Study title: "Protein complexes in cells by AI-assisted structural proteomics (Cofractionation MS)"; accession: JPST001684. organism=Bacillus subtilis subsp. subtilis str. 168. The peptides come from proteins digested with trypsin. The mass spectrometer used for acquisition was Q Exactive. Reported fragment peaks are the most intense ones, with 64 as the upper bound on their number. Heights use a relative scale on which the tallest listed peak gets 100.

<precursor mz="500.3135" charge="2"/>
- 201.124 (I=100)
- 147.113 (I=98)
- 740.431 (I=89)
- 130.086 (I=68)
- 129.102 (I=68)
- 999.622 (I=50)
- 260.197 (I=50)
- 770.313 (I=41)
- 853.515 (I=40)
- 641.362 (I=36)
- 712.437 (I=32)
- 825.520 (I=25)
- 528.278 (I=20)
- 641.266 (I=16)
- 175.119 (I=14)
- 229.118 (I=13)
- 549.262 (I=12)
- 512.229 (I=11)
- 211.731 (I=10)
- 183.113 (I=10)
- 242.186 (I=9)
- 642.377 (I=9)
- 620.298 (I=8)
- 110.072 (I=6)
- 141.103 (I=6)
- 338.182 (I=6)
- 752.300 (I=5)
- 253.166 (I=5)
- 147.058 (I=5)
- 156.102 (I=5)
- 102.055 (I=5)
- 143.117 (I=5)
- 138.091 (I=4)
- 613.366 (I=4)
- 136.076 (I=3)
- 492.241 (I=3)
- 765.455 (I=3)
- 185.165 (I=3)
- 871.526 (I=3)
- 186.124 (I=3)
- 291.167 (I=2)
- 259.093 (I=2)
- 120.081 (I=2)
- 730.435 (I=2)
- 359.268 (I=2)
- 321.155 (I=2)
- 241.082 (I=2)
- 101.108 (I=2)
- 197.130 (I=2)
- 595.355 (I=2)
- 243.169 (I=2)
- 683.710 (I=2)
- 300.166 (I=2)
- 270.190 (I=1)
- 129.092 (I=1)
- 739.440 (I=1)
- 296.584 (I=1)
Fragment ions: 101.11 imm K, 102.06 imm E, 129.10 y1-18, 130.09 y1-17, 147.11 y1, 241.08 internal EE-18, 242.19 y2-18, 243.17 y2-17, 253.17 b2-17, 259.09 internal EE, 260.20 y2, 270.19 b2, 359.27 y3, 528.28 b4, 613.37 a5, 641.36 b5, 712.44 a6, 730.44 y6, 740.43 b6, 825.52 a7, 853.52 b7, 999.62 p
Leading candidate: LREELVLK
Est. probability: 0.99
Also possible: nothing close
Monoisotopic mass: 998.6124 Da
Precursor error: +0.0 ppm
Share of listed intensity explained: 66%
Backbone bonds with an ion: 5 of 7
From protein: Trigger factor (tig, P80698)
Position in protein: 288-295
Order not shown by the fragments: L1-R2